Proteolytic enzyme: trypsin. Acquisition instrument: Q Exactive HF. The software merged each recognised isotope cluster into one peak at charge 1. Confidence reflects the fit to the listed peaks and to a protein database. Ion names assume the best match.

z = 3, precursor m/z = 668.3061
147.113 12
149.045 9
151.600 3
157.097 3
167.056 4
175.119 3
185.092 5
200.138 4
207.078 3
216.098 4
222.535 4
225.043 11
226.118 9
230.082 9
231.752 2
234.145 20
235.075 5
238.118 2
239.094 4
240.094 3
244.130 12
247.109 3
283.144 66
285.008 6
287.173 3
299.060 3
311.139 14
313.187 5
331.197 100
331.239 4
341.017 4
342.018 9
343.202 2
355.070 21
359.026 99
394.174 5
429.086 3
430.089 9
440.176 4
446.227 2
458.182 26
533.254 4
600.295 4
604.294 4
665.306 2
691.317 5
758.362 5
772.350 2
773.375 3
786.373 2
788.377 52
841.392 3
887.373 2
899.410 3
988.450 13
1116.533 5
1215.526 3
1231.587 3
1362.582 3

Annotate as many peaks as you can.
y1 (147.113), y2 (234.145), y3 (331.197), y4 (446.227), y5 (533.254), y6 (604.294), y7 (691.317), y8 (788.377), y10 (988.450), y11 (1116.533), y12 (1231.587), y16^2 (773.375), b2 (311.139), b3 (458.182), b8 (887.373), b11 (1215.526), y3-18 (313.187), y3-18^2 (157.097), y9-18 (899.410), b3-64 (394.174), a2 (283.144), internal-PS (185.092), internal-KA (200.138), internal-M[+15.9949]S-28 (207.078), internal-SAG (216.098), internal-M[+15.9949]S (235.075), internal-DK (244.130)

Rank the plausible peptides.
FYM[+15.9949]SAGVDKAEPSASDPSK
Confidence: confident, 99%

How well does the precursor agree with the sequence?
Theoretical m/z = 668.3069, thus error = -1.2 ppm.

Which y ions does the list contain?
y1, y2, y3, y4, y5, y6, y7, y8, y10, y11, y12 and y16.

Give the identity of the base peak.
The signal at m/z 331.197 corresponds to y3, namely the last 3 residues (PSK), charge 1+.